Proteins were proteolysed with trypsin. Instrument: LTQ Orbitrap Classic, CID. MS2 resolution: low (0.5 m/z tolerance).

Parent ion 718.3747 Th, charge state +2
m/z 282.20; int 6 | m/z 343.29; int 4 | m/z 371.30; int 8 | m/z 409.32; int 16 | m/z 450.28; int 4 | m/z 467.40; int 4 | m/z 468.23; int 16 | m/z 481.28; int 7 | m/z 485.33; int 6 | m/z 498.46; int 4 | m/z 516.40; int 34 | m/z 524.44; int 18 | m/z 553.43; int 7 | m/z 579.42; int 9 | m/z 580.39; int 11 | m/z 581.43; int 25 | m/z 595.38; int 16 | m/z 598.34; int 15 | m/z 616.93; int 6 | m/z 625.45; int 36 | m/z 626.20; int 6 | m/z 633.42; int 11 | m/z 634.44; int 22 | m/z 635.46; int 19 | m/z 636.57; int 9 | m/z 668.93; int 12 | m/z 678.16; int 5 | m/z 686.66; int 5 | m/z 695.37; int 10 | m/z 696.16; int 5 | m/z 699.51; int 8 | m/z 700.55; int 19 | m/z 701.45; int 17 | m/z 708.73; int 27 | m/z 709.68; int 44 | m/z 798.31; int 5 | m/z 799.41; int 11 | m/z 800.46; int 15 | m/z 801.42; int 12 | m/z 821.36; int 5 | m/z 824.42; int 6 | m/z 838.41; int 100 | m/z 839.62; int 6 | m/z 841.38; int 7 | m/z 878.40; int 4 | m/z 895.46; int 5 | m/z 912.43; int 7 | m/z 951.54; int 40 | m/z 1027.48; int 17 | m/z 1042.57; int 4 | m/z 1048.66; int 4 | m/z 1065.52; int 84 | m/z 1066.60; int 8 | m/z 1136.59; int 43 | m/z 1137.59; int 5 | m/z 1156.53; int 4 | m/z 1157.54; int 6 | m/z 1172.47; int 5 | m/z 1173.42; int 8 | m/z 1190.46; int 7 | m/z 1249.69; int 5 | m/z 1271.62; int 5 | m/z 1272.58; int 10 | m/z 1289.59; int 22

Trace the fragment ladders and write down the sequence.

The precursor at m/z 718.3747, charge 2+, has a neutral mass of 1434.735 Da.

With water plus a proton (19.018) as the starting point, the y ladder from the C-terminus reads:
y ion 409.32: +390.30 = residues not identified by this step
y ion 595.38: +186.06 = perhaps W, or A + D, or E + G, or S + V (order unknown)
y ion 838.41: +243.03 = perhaps D + K/Q, or E + N, or G + W, or R + S (order unknown)
y ion 951.54: +113.13 = L/I
y ion 1065.52: +113.98 = N
y ion 1136.59: +71.07 = A
y ion 1249.69: +113.10 = L/I
From the end of the y ladder to the whole peptide (MH+): 186.05 = perhaps W, or A + D, or E + G, or S + V (order unknown)

We read the b series from the N-terminus, starting from a proton (1.007):
b ion 371.30: +370.29 = residues not identified by this step
b ion 485.33: +114.03 = N
b ion 598.34: +113.01 = L/I
b ion 841.38: +243.04 = perhaps D + K/Q, or E + N, or G + W, or R + S (order unknown)
b ion 912.43: +71.05 = A
b ion 1027.48: +115.05 = D
b ion 1190.46: +162.98 = Y
b ion 1289.59: +99.13 = V
Last b ion to MH+ minus water: 128.14 = K/Q

That gives [186.05]LANL[243.04]ADYV(K/Q); these steps do not settle the rest. L stands for leucine or isoleucine, which have the same mass.

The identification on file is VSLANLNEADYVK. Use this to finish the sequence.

Gap 186.05 -> VS (186.100)
Gap 243.04 -> NE (243.086)
Its calculated mass is 1434.735 Da, and the precursor gives 1434.735.

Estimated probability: 0.99
Ion assignments:
ion	m/z
b(3)-H2O	282.20
a(4)	343.29
b(4)	371.30
y(3)	409.32
b(5)-NH3	468.23
b(5)	485.33
y(4) or y(9)-H2O^2+	524.44
b(6)-H2O	580.39
b(6)-NH3	581.43
y(5)	595.38
b(6)	598.34
y(11)^2+	625.45
y(12)^2+	668.93
b(7)-NH3	695.37
precursor-H2O^2+	709.68
y(7)-NH3	821.36
b(8)-NH3	824.42
y(7)	838.41
b(8)	841.38
b(9)-NH3	895.46
b(9)	912.43
y(8)	951.54
b(10)	1027.48
y(9)	1065.52
y(9) 13C	1066.60
y(10)	1136.59
y(10) 13C	1137.59
b(11)	1190.46
y(11)	1249.69
b(12)-H2O	1271.62
b(12)-NH3	1272.58
b(12)	1289.59